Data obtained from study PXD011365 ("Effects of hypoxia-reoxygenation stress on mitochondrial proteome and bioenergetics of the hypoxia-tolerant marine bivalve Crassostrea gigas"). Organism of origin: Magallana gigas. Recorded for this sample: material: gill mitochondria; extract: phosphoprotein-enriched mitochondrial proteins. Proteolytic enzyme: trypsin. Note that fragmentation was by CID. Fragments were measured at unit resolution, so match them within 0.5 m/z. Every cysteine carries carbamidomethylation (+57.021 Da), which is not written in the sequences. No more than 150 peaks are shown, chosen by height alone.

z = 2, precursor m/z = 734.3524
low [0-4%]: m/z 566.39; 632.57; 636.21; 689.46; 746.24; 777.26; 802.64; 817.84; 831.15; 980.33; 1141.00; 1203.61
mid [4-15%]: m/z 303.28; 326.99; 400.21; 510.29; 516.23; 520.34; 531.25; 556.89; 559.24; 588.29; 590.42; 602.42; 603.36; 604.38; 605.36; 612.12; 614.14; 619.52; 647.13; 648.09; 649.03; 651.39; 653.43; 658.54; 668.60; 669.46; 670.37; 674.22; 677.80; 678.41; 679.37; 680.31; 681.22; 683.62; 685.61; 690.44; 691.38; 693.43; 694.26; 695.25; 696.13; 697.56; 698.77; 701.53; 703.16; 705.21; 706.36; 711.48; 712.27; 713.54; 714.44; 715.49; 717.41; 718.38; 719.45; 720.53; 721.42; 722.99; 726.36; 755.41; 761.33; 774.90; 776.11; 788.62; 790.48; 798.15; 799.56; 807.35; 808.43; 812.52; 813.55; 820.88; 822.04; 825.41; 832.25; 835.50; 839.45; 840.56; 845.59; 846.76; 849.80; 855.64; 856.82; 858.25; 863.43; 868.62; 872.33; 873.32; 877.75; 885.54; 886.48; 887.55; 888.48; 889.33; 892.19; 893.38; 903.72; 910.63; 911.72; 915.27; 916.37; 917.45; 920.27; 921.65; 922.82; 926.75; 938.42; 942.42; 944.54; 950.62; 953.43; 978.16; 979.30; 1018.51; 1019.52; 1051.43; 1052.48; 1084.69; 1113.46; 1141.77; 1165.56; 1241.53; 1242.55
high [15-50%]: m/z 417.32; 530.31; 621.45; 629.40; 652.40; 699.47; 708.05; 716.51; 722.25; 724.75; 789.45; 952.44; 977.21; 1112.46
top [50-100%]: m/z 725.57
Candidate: LLECYCVLNGAR
Posterior probability: 90%
Elemental formula: C62H102N18O19S2
Monoisotopic mass: 1466.7010 Da
Precursor mass error: -7.3 ppm
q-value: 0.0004
Order taken from the database: G10-R12
Explained peaks:
303.28 → y(3)
400.21 → y(4)-NH3
417.32 → y(4)
516.23 → b(4)
530.31 → y(5)
531.25 → y(5) iso1
621.45 → y(10) 2+
629.40 → y(6)
677.80 → y(11) 2+
679.37 → b(5)
680.31 → b(5) iso1
725.57 → precursor-H2O 2+
789.45 → y(7)
790.48 → y(7) iso1
938.42 → b(7)
952.44 → y(8)
953.43 → y(8) iso1
1051.43 → b(8)
1052.48 → b(8) iso1
1112.46 → y(9)
1113.46 → y(9) iso1
1165.56 → b(9)
1241.53 → y(10)
1242.55 → y(10) iso1